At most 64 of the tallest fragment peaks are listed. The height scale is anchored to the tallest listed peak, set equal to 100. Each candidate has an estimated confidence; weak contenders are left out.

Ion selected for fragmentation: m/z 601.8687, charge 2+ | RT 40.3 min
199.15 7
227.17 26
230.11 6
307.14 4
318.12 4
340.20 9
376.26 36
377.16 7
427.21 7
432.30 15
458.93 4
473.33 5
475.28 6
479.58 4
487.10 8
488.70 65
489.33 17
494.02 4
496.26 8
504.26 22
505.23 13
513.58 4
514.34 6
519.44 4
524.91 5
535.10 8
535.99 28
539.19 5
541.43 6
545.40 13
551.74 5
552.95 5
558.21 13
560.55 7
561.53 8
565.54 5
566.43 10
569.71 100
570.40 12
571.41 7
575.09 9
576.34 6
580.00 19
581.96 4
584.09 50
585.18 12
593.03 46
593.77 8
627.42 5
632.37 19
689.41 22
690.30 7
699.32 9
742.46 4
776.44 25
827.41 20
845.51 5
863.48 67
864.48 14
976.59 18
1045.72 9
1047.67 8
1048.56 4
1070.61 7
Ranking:
1) ILISSGQQK(tmt), probability 99%
Modifications: a TMT 6/10/11-plex tag on K9 | Precursor error: -0.4 ppm | Bond coverage: 8 of 8 | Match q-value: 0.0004 | Protein: A-kinase anchor protein 11 (AKAP11, Q9UKA4) | Residues: 235-243 | Species: Homo sapiens
Identified fragments:
- a2, 199.15
- b2, 227.17
- b3, 340.20
- y1, 376.26
- y1 isotope, 377.16
- b4, 427.21
- y6++, 432.30
- y7++, 488.70
- b5-H2O, 496.26
- y2, 504.26
- b5, 514.34
- y8++, 545.40
- precursor-H2O++, 593.03
- y3, 632.37
- y4, 689.41
- y4 isotope, 690.30
- b7, 699.32
- y5, 776.44
- b8, 827.41
- y6-H2O, 845.51
- y6, 863.48
- y6 isotope, 864.48
- y7, 976.59

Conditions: Organism(s): Homo sapiens. Sample conditions: strain: SH-SY5Y; material: cell lysate; extract: streptavidin enrichment of probe-labelled proteins. Protein digestion was performed with trypsin. Peptides were fragmented with CID and the spectra were recorded on Orbitrap Fusion Lumos. Low-resolution MS/MS; allow 0.5 m/z on fragment masses.